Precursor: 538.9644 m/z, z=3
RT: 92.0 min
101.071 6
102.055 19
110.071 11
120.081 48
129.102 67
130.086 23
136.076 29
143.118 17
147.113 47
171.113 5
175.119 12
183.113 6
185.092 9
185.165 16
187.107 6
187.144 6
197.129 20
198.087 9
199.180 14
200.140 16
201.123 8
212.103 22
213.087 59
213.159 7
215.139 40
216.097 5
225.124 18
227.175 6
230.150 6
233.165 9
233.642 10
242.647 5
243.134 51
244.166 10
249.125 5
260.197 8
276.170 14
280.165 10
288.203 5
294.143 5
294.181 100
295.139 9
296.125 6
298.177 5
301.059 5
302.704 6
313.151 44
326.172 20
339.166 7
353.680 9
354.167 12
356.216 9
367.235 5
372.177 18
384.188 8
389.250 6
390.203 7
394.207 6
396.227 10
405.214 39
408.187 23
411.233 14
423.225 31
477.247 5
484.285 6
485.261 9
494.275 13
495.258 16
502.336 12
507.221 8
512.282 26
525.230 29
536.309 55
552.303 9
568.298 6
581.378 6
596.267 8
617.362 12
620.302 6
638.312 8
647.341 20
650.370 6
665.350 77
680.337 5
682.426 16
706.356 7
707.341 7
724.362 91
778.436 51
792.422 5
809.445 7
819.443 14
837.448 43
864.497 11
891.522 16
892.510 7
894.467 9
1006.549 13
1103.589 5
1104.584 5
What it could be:
#1 KAPNTPDILEIEFK: near certain
Elemental formula: C74H119N17O23; Precursor mass error: +3.0 ppm; Intensity explained: 77%; Bond coverage: 11 of 13; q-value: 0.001; Observed mass: 1613.871 Da; Specificity: one end was not made by the enzyme; Stretches of unproven order: K1-A2, P3-N4
Peak assignments: y2 at 294.181, b7 at 724.362, y5 at 665.350, y1-H2O at 129.102, internal-PD at 213.087, y4 at 536.309, internal-LE at 243.134, y6 at 778.436, F immonium at 120.081, y1 at 147.113, internal-PNT at 313.151, b8 at 837.448, internal-LE-CO at 215.139, y3-H2O at 405.214, y3 at 423.225, internal-PNTPD at 525.230, b5 at 512.282, y1-NH3 at 130.086, internal-PN at 212.103, y5-H2O at 647.341, internal-PDI at 326.172, E immonium at 102.055, internal-LE-H2O at 225.124, internal-EIE at 372.177, y7 at 891.522, b5-NH3 at 495.258, b2 at 200.140, b8-H2O at 819.443, y2-H2O at 276.170, b4 at 411.233, internal-IL-CO at 199.180, b5-H2O at 494.275, y8 at 1006.549, internal-EIE-H2O at 354.167, b3-NH3 at 280.165, internal-LEIE at 485.261, b7-H2O²⁺ at 353.680, internal-NT-H2O at 198.087, internal-PNT-H2O at 295.139, y9²⁺ at 552.303, internal-PD-CO at 185.092, internal-ILE at 356.216, internal-PNTPDI at 638.312, internal-APNT at 384.188, internal-IEF at 390.203, b7-H2O at 706.356, b7-NH3 at 707.341, b4-NH3 at 394.207, a5 at 484.285, b2-NH3 at 183.113, internal-IL at 227.175, internal-PDILE at 568.298, y9 isotope at 1104.584, y9 at 1103.589, internal-NT at 216.097

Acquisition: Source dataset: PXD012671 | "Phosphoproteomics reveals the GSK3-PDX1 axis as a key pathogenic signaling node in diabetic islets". Species in the dataset: Homo sapiens and Mus musculus. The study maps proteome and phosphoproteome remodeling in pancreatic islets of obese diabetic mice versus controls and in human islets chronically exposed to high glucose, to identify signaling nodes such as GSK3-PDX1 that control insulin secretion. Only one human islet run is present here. Conditions of this sample: material: pancreatic islets. Protein cleavage by trypsin. The instrument in this experiment was Q Exactive; ions were fragmented by HCD.